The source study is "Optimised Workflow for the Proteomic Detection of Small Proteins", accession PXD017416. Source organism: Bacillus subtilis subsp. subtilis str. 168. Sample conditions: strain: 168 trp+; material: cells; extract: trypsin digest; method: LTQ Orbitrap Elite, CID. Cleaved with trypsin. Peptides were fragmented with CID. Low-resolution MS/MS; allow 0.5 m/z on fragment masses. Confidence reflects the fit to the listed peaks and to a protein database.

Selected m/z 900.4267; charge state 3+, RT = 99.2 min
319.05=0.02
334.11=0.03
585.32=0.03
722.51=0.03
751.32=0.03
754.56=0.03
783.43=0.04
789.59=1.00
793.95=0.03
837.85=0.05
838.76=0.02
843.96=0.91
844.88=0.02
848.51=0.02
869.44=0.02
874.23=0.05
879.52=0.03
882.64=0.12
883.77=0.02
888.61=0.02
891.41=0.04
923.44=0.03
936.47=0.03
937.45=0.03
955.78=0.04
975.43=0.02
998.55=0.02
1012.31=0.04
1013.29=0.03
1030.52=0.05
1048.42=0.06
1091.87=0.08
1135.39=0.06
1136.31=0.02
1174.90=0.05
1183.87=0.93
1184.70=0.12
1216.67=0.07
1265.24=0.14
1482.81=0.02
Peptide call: GIYPSSANYSTDLH(+57.02)SLGQYVQEGR
Estimated confidence: 0.65
Close rivals: none of these, probability 0.35
Matched peaks:
- 334.11: b3
- 751.32: y6
- 789.59: y21+++
- 843.96: y22+++
- 879.52: y7
- 882.64: b16++
- 955.78: y16++
- 1091.87: y19++
- 1135.39: y20++
- 1183.87: y21++
- 1265.24: y22++